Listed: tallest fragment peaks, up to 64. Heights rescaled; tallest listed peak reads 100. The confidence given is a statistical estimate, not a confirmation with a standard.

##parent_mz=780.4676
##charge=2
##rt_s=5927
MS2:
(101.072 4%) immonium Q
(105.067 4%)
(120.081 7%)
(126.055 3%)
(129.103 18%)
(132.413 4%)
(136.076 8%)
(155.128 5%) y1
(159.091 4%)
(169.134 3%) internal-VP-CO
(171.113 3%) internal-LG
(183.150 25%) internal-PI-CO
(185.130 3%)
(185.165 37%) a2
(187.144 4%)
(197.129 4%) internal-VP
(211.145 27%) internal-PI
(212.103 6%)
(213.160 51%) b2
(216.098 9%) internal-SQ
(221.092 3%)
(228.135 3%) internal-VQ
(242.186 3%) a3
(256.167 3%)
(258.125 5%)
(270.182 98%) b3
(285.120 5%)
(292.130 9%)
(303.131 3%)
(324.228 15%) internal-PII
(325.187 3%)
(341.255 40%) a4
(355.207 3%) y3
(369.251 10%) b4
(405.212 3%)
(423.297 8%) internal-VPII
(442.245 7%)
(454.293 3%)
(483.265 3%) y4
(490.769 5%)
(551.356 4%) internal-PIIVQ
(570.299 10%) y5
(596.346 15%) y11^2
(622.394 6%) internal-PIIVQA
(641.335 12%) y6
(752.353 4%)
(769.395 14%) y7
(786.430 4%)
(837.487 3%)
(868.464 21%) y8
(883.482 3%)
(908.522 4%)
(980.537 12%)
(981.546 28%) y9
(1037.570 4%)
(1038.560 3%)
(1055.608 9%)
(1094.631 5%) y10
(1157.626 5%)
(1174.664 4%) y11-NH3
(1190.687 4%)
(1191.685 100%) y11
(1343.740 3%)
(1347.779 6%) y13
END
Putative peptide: VLGVPIIVQASQAEK(+8)
ID confidence: 0.99
Mods: a heavy SILAC label on K15 | Formula: C64[13C]6H122N16[15N]2O21 | Matched intensity: 78% | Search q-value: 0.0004 | Protein: RNA-binding protein 39 (RBM39, Q14498) | Protein's organism: Homo sapiens | Neutral mass: 1558.921 Da | Order not fixed by the main ion series: V1-L2, A13-E14

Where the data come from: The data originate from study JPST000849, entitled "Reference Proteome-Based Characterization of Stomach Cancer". Sample species: Homo sapiens. Gastric cancer cell lysates mixed with a heavy SILAC-labelled reference proteome, digested, peptides fractionated, and fractions analysed by LC-MS/MS on a Q Exactive. Recorded for this sample: strain: MKN-45; material: cells; health: stomach cancer; fraction: fraction 7. Cleavage enzyme: trypsin. Tandem mass spectra were obtained on Q Exactive by means of HCD fragmentation.